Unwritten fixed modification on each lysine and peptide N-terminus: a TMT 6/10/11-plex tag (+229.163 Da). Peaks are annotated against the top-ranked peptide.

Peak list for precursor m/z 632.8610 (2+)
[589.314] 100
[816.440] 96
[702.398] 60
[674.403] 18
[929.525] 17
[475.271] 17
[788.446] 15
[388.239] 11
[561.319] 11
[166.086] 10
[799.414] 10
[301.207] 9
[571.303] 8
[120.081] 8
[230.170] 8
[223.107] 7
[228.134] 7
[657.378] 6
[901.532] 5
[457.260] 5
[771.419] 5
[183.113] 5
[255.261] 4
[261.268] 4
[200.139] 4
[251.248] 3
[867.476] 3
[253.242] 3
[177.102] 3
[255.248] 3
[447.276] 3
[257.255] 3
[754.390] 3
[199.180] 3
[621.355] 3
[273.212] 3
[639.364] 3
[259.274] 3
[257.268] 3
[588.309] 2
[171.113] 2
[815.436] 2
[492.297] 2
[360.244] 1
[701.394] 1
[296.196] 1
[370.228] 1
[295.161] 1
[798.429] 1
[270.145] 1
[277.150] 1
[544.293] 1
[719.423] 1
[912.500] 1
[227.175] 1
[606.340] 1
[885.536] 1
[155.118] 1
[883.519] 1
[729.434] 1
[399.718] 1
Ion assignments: 166.09 [y1], 223.11 [y2], 301.21 [b1], 388.24 [b2], 475.27 [b3], 589.31 [b4], 702.40 [b5], 816.44 [b6], 929.53 [b7], 370.23 [b2-H2O], 457.26 [b3-H2O], 571.30 [b4-H2O], 798.43 [b6-H2O], 799.41 [b6-NH3], 912.50 [b7-NH3], 273.21 [a1], 360.24 [a2], 447.28 [a3], 561.32 [a4], 674.40 [a5], 788.45 [a6], 901.53 [a7], 171.11 [LG internal], 199.18 [LL-CO internal], 200.14 [NL-CO internal], 227.18 [LL internal], 228.13 [NL internal], 120.08 [F immonium], 230.17 [cleaved tag]
Proposed sequence: ASSNLNLLGF
Chance of being right: 99%
Matched intensity: 85%
Cleavages seen: 9 of 9
Neutral mass: 1263.707 Da
Peptide ends: one end was not made by the enzyme
Residues the ladder does not order: none

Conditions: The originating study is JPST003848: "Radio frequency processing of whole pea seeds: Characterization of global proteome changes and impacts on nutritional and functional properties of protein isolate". Derived from Lathyrus oleraceus subsp. oleraceus. Recorded for this sample: material: seed protein isolate. Digestion enzyme: trypsin. Mass spectrometer used: Q Exactive.